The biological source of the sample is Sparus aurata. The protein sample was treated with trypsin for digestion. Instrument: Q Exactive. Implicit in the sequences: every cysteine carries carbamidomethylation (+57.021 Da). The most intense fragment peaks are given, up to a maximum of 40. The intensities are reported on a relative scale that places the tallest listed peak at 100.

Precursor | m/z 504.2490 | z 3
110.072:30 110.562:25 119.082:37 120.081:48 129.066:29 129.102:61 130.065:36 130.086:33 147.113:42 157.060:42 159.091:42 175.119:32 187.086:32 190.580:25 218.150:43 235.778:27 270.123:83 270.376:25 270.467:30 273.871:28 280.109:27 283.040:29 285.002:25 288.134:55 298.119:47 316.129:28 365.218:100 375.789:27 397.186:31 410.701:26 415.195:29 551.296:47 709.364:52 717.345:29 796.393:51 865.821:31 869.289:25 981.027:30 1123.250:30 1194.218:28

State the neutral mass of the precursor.
With 1.00728 as the proton mass, (m/z − 1.00728) × 3 = 1509.725 Da.

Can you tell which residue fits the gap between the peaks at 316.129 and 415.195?
Between the peaks lies a gap of 99.066, matching valine (V), for which the residue mass is 99.068.

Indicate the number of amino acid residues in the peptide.
Residue count: 13.

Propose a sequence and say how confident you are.
EWVTQASGTWFAK (prob. 0.99)

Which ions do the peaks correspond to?
365.218 -> y3, 129.102 -> y1-H2O, 288.134 -> a2, 709.364 -> y6, 796.393 -> y7, 120.081 -> imm F, 298.119 -> b2-H2O, 551.296 -> y4, 218.150 -> y2, 147.113 -> y1, 159.091 -> imm W, 130.086 -> y1-NH3, 397.186 -> b3-H2O, 415.195 -> b3, 316.129 -> b2